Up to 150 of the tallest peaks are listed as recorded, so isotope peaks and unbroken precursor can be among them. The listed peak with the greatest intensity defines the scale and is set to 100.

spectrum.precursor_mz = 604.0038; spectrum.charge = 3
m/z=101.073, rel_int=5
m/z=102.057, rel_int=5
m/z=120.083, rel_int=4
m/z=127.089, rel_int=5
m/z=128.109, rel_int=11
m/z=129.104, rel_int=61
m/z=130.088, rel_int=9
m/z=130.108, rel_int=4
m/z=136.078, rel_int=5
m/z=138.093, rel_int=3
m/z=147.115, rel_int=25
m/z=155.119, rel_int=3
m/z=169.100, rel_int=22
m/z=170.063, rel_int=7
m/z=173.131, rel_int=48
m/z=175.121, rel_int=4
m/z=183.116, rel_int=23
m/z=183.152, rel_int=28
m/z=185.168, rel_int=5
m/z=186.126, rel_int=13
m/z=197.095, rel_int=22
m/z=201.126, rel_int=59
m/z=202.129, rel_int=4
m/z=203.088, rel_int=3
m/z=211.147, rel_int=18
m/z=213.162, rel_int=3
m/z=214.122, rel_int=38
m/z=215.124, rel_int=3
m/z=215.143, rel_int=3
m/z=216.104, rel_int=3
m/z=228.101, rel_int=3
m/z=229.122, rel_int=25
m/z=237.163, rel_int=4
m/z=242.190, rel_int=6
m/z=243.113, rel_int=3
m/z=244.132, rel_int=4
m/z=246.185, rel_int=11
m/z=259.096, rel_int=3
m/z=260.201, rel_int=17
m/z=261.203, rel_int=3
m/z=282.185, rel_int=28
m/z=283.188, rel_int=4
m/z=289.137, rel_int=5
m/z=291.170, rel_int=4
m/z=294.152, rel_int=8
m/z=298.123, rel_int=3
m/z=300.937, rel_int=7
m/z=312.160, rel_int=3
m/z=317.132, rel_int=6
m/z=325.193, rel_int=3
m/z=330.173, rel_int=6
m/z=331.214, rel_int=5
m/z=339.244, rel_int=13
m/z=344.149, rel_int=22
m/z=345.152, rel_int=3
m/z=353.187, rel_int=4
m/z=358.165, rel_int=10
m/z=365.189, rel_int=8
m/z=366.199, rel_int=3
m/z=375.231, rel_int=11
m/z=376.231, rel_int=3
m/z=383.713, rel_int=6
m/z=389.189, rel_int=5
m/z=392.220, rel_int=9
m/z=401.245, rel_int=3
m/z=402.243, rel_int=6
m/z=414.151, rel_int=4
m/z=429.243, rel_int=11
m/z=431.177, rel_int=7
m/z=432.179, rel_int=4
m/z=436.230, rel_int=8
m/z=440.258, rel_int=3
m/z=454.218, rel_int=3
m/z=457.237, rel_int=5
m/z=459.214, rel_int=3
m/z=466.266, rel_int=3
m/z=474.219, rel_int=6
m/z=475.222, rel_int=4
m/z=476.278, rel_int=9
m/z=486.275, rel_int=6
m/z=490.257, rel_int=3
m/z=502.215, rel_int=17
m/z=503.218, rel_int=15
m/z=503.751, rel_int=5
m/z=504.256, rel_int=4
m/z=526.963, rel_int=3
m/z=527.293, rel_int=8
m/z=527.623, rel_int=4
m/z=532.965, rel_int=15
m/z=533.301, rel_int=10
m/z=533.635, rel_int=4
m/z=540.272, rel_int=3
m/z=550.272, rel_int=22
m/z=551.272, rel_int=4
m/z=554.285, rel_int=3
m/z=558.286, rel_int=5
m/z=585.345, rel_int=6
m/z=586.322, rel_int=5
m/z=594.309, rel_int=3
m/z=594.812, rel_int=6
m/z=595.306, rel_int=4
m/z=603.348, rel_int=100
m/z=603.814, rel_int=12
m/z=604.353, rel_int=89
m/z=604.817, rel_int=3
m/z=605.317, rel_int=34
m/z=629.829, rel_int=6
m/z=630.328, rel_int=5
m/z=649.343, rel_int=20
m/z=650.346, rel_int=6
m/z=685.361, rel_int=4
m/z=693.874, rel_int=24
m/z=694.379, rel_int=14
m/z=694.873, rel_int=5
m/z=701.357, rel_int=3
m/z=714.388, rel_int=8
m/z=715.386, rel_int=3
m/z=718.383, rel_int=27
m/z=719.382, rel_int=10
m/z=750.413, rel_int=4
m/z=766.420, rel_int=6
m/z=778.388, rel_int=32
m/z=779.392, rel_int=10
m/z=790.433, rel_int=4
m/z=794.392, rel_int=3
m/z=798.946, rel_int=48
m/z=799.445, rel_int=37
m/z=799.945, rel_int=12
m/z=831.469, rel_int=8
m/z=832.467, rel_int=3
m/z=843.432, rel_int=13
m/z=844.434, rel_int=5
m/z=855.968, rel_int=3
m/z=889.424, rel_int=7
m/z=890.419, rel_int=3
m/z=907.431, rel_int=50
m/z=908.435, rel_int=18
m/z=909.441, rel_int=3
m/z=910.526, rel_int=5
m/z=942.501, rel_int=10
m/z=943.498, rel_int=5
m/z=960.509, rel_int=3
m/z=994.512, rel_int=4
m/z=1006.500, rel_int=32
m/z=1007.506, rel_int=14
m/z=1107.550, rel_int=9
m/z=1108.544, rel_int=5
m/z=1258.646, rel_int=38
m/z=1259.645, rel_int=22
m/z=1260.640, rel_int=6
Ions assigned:
- y1 +K, 147.115
- y2 +V, 246.185
- y3 +E, 375.231
- y4 +T, 476.278
- y6 +NQ, 718.383
- y7 +L, 831.469
- y8 +E, 960.509
- y11 +PSN, 1258.646
- y11++, 629.829
- y12++ +K, 693.874
- y13++ +I, 750.413
- y14++ +P, 798.946
- y14+++, 532.965
- y15++ +N, 855.968
- b2 +VN, 214.122
- y1-H2O, 129.104
- y1-NH3, 130.088
- y6-NH3, 701.357
- y8-H2O, 942.501
- y12-NH3++, 685.361
- y14-NH3++, 790.433
- b2-NH3, 197.095
- b3-NH3, 294.152
- a2, 186.126
- internal TEV-H2O, 312.160
- internal NPI, 325.193
- internal TEV, 330.173
- internal PIK, 339.244
- immonium Q, 101.073
- immonium E, 102.057
- y1-H2O M+1, 130.108
- b2 M+1, 215.124
- y3 M+1, 376.231
- y14+++ M+1, 533.301
- y14+++ M+2, 533.635
- y11++ M+1, 630.328
- y12++ M+1, 694.379
- y6 M+1, 719.382
- y14++ M+1, 799.445
- y14++ M+2, 799.945
- y7 M+1, 832.467
- y8-H2O M+1, 943.498
- y11 M+1, 1259.645
- y11 M+2, 1260.640
Candidate sequences:
1) VNPIKPSNELNQTEVK | 99%
Modifications: none
Molecular formula: C78H132N22O27
Precursor error: +14.5 ppm
Matched intensity: 33%
Organism: Brochothrix thermosphacta
Measured neutral mass: 1808.990 Da
Likely interfering peptide: VTVEEVNAAM[Oxidation]K (2+, m/z 603.81): b2 201.126, y3 365.189, b4 429.243, y4 436.230, y5 550.272, b5 558.286, y6 649.343, y7 778.388, y8 907.431, y9 1006.500, y10 1107.550

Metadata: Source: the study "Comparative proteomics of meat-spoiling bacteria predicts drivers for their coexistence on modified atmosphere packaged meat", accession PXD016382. Sample conditions: material: bacterial cells; medium: meat simulation medium; time: exponential growth phase. Proteolysis: trypsin. Spectra were acquired by HCD fragmentation; the instrument was Q Exactive HF-X.